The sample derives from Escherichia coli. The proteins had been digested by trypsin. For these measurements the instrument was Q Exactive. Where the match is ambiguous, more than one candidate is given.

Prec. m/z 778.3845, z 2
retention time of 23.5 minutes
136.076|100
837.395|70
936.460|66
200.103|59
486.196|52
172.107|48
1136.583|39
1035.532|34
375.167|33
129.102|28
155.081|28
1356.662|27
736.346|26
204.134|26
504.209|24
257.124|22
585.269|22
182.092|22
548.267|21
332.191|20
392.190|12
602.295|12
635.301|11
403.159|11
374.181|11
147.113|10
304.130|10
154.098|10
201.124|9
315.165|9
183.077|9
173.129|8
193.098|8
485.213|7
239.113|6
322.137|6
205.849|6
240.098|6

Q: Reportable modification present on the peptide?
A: No, none.

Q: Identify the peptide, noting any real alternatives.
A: QAGYTVVTTSSEQGK (high)

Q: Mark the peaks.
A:
136.076: imm(Y)
837.395: y8
936.460: y9
200.103: b2
172.107: a2
1136.583: y11
1035.532: y10
129.102: y1-H2O
1356.662: y13
736.346: y7
204.134: y2
504.209: b5-NH3
257.124: b3
182.092: b2-H2O
548.267: y5
332.191: y3
602.295: b6-H2O
635.301: y6
403.159: b4-NH3
147.113: y1
201.124: int. TV
315.165: y3-NH3
183.077: b2-NH3
173.129: int. TV-CO
239.113: b3-H2O
240.098: b3-NH3

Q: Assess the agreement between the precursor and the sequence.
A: By calculation the m/z is 778.3836, which means an error of +1.2 ppm.

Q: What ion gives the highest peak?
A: The peak at m/z 136.076 is assigned to imm(Y), which represents the immonium ion of tyrosine.